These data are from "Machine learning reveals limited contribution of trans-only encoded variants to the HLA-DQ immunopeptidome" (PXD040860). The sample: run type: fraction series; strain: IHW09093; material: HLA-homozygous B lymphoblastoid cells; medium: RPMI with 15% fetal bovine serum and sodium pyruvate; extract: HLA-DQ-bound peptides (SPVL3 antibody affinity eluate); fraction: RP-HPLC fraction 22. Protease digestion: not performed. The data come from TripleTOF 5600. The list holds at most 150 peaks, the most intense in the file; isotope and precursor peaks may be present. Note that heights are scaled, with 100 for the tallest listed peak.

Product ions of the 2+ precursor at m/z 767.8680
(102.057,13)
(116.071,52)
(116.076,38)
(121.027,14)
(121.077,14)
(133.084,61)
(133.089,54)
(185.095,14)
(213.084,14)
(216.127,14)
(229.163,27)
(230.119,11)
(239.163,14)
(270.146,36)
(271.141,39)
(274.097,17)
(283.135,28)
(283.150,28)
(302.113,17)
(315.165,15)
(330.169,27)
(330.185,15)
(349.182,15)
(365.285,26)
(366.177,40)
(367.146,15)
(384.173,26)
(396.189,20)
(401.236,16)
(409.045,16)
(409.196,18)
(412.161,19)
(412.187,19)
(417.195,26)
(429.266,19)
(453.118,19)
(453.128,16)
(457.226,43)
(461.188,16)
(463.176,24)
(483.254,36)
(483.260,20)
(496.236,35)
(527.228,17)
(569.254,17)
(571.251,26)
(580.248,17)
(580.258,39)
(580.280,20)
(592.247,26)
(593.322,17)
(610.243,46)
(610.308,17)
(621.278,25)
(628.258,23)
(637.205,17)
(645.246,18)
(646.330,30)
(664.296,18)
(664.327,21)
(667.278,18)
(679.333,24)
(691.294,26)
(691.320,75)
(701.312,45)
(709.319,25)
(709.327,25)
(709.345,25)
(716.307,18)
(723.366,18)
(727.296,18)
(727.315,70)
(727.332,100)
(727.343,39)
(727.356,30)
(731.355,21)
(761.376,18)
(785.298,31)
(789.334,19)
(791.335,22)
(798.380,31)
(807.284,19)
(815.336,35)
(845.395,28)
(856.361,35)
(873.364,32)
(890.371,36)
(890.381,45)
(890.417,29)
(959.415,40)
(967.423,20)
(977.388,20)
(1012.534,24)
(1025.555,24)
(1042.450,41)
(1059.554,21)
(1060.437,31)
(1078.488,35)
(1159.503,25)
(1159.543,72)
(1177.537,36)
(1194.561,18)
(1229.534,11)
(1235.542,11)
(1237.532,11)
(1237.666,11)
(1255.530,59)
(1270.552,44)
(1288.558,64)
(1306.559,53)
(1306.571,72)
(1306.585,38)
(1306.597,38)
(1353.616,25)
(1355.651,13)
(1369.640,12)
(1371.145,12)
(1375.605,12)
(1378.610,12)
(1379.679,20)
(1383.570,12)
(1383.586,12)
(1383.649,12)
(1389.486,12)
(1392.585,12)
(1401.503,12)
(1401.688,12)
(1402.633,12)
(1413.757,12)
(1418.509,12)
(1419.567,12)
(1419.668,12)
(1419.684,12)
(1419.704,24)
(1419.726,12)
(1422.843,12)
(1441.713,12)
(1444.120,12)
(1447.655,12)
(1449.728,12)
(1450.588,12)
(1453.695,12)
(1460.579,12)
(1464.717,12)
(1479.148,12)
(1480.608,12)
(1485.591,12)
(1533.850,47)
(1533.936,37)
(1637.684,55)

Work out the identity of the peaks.
y1	116.071
y2	229.163
b5	527.228
b6	628.258
b7	727.332
b8	890.381
b9	977.388
b10	1078.488
b11	1177.537
b12	1306.585
b13	1419.704
b6-H2O	610.243
b7-H2O	709.319
b8-NH3	873.364
b9-H2O	959.415
b10-H2O	1060.437
b11-H2O	1159.543
b12-H2O	1288.558
b13-H2O	1401.688
b13-NH3	1402.633
a1	102.057
internal NTV	315.165
internal TVE	330.169
internal STVE	417.195
internal PANTV	483.260
internal PANTVY	646.330

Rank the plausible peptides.
1) EDPANTVYSTVEIP (confidence 0.99)

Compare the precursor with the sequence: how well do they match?
Expected m/z 767.8672; deviation +1.0 ppm.